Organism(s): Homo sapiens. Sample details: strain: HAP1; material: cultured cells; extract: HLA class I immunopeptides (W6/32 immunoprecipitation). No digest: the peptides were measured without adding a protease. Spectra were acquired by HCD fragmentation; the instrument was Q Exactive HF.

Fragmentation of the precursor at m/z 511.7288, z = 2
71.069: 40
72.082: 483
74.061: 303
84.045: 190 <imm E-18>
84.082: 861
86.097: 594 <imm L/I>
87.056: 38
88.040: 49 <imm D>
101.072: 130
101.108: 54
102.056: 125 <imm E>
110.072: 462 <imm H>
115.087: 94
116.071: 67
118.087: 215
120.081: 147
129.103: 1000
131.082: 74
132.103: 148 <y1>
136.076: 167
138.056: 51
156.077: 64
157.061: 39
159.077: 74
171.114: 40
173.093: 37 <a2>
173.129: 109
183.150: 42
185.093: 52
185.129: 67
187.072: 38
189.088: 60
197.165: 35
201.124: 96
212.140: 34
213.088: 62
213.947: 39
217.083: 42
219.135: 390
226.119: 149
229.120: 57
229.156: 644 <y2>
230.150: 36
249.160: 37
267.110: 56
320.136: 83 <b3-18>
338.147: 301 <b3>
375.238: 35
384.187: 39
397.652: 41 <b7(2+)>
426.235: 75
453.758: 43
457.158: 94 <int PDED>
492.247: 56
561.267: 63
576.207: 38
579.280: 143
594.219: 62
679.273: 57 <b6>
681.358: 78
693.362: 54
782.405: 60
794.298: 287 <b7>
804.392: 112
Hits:
1. AEHPDEDPL: fairly high
Formula: C43H63N11O18
Precursor mass error: +7.6 ppm
Matched intensity: 33%
Bond coverage: 4 of 8
Protein's organism: Homo sapiens
Measured neutral mass: 1021.443 Da
Stretches of unproven order: A1-H3, P4-E6